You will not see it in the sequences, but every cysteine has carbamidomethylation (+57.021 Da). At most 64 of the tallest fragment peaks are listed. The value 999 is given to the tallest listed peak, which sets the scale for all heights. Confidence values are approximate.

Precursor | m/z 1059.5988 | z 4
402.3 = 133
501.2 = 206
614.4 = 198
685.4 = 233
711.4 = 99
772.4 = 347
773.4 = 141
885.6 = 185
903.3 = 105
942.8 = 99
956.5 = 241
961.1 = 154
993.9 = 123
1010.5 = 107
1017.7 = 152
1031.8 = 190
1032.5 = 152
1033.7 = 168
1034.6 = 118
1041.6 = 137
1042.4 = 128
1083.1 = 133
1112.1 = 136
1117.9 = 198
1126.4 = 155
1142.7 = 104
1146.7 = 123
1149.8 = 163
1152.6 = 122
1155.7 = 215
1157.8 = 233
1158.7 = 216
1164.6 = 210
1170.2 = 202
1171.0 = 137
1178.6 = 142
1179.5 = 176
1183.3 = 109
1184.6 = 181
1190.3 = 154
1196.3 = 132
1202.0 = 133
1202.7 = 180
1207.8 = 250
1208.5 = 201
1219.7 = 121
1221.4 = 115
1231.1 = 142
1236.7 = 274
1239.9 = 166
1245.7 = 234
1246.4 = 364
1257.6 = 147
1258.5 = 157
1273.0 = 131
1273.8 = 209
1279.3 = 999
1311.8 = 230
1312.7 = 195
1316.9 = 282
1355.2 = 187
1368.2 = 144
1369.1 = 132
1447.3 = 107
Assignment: ISSIQSIIPALEIANQAHKPLLIIAEDVDGEALSALVLNR
Reliability: good
Calculated monoisotopic mass: 4234.3577 Da | Bonds covered: 10 of 39 | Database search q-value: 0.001 | Order not fixed by the main ion series: I1-A10, L11-V28, G30-E31, L38-R40
Annotation: 402.3 = y3, 501.2 = y4, 614.4 = y5, 685.4 = y6, 772.4 = y7, 885.6 = y8, 956.5 = y9, 1142.7 = y11, 1257.6 = y12, 1010.5 = b10, 711.4 = b7-H2O, 1273.8 = b24-H2O^2, 1279.3 = y24^2 or y36^3, 773.4 = y7 M+1

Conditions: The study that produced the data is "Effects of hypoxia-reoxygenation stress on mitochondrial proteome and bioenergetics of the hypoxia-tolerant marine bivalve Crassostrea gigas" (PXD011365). Material from Magallana gigas was analysed. Sample details: material: gill mitochondria; extract: phosphoprotein-enriched mitochondrial proteins. Cleavage enzyme: trypsin. Fragment m/z values are accurate only to about 0.5.